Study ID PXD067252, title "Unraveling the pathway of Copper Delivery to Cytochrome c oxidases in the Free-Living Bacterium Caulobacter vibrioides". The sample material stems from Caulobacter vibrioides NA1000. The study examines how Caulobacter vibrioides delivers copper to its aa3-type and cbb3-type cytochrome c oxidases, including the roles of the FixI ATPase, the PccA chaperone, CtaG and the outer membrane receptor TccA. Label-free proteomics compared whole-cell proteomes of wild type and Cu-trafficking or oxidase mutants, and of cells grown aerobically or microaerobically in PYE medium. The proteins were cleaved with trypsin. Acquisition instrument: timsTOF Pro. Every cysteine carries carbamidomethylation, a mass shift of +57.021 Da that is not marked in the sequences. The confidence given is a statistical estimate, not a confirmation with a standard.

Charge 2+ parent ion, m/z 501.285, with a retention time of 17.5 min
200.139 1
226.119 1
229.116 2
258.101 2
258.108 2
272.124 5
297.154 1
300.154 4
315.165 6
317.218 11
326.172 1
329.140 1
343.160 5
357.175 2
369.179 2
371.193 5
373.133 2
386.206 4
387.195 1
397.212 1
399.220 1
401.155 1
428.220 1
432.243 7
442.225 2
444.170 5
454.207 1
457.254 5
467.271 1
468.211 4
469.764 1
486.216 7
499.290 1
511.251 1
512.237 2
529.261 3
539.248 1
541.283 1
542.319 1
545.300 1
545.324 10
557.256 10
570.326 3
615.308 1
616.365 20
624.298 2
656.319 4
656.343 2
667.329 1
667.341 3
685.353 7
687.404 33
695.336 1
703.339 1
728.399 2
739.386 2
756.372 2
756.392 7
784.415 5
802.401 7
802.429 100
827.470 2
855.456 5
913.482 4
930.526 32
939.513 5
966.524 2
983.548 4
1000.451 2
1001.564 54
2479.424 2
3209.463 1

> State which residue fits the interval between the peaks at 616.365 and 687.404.
A difference of 71.039 is observed; it matches alanine (A), residue mass 71.037.

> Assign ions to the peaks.
y3 (317.218), y4 (432.243), y5 (545.324), y6 (616.365), y7 (687.404), y8 (802.429), y9 (930.526), b2 (200.139), b3 (315.165), b4 (386.206), b6 (570.326), b7 (685.353), b8 (756.392), b9 (855.456), y8-H2O (784.415), y9-NH3²⁺ (457.254), b3-H2O (297.154), b4-NH3 (369.179), b7-H2O (667.341), prec (1001.564), int. DAA (258.108), int. ALD (300.154), int. DAAL (371.193), int. LDAV (399.220)

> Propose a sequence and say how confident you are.
* AKDAALDAVK: 99%

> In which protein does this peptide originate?
DUF883 domain-containing protein (CCNA_03579, A0A0H3CDR1), residues 26 to 35.

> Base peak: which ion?
m/z 802.429: y8, the last 8 residues (DAALDAVK), charge 1+.

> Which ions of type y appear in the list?
y3, y4, y5, y6, y7, y8 and y9.

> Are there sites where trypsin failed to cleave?
1 missed: after K2.